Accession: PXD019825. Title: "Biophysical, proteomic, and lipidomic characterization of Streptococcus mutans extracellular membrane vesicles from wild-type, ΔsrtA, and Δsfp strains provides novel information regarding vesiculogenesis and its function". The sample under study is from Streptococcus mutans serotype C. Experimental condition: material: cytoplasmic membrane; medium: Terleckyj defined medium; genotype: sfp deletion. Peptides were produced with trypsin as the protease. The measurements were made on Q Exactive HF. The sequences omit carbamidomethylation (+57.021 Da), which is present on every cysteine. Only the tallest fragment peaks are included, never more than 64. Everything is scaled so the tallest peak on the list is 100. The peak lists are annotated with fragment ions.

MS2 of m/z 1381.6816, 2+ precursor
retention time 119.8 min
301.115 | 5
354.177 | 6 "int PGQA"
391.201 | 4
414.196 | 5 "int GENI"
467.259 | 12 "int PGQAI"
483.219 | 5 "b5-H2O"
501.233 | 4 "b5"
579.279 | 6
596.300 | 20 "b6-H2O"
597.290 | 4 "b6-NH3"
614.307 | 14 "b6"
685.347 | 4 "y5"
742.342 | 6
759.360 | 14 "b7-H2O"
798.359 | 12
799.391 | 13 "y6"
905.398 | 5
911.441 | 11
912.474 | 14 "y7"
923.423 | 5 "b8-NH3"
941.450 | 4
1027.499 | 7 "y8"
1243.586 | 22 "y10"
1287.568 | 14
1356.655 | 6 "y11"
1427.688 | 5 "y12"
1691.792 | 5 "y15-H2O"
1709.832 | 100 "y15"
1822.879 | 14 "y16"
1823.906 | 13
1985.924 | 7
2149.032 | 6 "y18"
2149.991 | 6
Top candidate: TVGENIYYIPGQAISEDINFDYIK (confidence 0.90)
Precursor mass error: -0.0 ppm | Intensity explained: 75% | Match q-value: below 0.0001 | Organism: Streptococcus mutans | Observed mass: 2761.349 Da | Order not fixed by the main ion series: T1-N5, P10-Q12, S15-E16, F20-K24